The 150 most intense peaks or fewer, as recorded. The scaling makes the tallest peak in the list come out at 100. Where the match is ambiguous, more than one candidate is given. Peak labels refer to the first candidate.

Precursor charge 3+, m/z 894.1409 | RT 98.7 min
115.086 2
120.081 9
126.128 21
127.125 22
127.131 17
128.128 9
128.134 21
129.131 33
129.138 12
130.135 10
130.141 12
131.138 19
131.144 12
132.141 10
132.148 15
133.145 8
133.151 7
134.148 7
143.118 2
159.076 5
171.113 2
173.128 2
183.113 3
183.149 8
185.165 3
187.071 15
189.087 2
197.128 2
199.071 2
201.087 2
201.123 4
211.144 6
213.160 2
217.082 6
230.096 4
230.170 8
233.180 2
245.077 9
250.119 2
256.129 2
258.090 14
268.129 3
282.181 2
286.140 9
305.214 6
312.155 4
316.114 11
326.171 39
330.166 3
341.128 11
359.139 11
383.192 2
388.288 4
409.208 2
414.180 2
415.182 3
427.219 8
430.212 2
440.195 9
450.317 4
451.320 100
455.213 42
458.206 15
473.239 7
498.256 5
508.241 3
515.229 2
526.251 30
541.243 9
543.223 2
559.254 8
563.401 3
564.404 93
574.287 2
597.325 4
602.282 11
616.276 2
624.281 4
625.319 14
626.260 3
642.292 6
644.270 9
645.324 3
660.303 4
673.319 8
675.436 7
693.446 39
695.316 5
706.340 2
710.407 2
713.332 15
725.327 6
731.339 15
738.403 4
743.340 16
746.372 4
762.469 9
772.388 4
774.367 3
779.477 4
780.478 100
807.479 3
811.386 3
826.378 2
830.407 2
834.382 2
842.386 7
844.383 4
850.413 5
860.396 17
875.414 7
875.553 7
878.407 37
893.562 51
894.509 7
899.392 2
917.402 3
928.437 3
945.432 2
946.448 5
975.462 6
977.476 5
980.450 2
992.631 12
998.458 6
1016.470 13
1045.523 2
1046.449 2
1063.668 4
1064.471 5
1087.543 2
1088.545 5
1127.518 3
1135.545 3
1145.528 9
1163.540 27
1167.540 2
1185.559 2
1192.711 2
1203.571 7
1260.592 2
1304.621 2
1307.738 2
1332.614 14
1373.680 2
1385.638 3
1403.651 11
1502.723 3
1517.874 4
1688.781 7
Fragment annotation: y4 780.478; y1 451.320; y2 564.404; int(PLDE) 455.213; y3 693.446; int(EVP) 326.171; reporter 129.131; int(PLDEA) 526.251; b11 1163.540; reporter 127.125; reporter 128.134; reporter 126.128; reporter 131.138; reporter 127.131; b7 743.340; int(VPC[Carbamidomethyl]T) 458.206; reporter 132.148; b2 187.071; int(PC[Carbamidomethyl]) 258.090; int(PLDEAV) 625.319; b10 1016.470; reporter 129.138; reporter 130.141; y6 992.631; reporter 131.144; int(PC[Carbamidomethyl]T) 359.139; int(PC[Carbamidomethyl]T-H2O) 341.128; int(DEA) 316.114; reporter 132.141; reporter 130.135; b6 644.270; y4-H2O 762.469; imm. F 120.081; int(DE) 245.077; reporter 128.128; b11-H2O 1145.528; b3 286.140; reporter 133.145; int(PC[Carbamidomethyl]TVT) 559.254; int(PL-CO) 183.149; reporter 134.148; y3-H2O 675.436; reporter 133.151; y5-H2O 875.553; int(FPLD) 473.239; b16 1688.781; int(PL) 211.144; b10-H2O 998.458; int(SE) 217.082; b7-H2O 725.327; intact tag 305.214; a2 159.076; y11 1517.874; int(PC[Carbamidomethyl]TVTT) 660.303; y7 1063.668; int(LSE-H2O) 312.155; int(TV) 201.123; int(PC[Carbamidomethyl]-CO) 230.096; b8 844.383; b3-H2O 268.129; int(DEAV) 415.182; int(VL-CO) 185.165; b6-H2O 626.260; int(TV-H2O) 183.113; int(LSE) 330.166; a11 1135.545; b8-H2O 826.378; a6 616.276; b9 945.432; y9 1307.738; int(EA) 201.087; int(VL) 213.160; b13 1373.680; int(SE-CO) 189.087; b12 1260.592; int(AV-CO) 143.118; int(TV-CO) 173.128; b5 543.223; int(VP) 197.128; y8 1192.711; int(AV) 171.113; int(SE-H2O) 199.071; a5 515.229; b4 383.192
Assignment: GEVPC[Carbamidomethyl]TVTTAFPLDEAVLSELK[TMTpro]
Certainty: very strong, 99%
Molecular formula: C113[13C]7H195N25[15N]2O39S
Calculated monoisotopic mass: 2679.4002 Da
Precursor error: +0.3 ppm
Intensity explained: 73%
Backbone bonds with an ion: 19 of 21
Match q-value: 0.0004
Neutral mass: 2679.401 Da

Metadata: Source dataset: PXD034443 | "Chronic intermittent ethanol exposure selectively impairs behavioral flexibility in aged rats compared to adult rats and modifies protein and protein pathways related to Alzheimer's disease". Sample species: Rattus norvegicus. Enzyme: trypsin. Analysis was carried out on Q Exactive HF.